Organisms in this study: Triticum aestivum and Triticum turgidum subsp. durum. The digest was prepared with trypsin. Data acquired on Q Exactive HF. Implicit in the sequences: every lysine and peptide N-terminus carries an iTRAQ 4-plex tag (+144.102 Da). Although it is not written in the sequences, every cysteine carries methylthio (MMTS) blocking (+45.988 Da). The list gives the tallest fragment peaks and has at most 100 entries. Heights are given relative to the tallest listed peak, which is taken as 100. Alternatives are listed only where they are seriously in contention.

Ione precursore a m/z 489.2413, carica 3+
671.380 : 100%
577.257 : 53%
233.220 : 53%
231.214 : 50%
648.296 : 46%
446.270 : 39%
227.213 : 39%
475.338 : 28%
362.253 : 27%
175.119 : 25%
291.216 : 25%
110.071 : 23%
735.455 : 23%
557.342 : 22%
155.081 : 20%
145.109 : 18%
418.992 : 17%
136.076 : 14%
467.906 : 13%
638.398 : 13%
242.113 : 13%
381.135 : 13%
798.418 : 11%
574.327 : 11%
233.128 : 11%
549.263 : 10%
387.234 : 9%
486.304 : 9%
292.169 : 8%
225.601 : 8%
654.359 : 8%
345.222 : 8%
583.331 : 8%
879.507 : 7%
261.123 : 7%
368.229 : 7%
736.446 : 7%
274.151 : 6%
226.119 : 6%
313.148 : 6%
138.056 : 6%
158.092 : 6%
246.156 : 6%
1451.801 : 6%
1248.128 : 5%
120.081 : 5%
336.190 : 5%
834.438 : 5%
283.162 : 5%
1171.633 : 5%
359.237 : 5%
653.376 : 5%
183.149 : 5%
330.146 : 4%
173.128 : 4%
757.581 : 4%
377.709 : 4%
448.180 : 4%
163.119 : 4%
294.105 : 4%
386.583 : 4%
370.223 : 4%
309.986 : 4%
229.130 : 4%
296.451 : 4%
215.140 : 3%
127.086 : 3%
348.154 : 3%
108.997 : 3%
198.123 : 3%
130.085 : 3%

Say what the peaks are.
175.119 [y1+ +R] | 246.156 [y2+ +A] | 359.237 [y3+ +L] | 446.270 [y4+ +S] | 574.327 [y5+ +Q] | 671.380 [y6+ +P] | 336.190 [y6++] | 294.105 [b1+ +C] | 381.135 [b2+ +S] | 577.257 [b4+ +PV] | 648.296 [b5+ +A] | 158.092 [y1-NH3+] | 229.130 [y2-NH3+] | 653.376 [y6-H2O+] | 654.359 [y6-NH3+] | 549.263 [a4+] | 467.906 [parent-CH4SO+++] | 313.148 [int. PQS] | 145.109 [intact tag]

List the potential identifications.
CSPVAM(+15.99)PQSLAR [99%]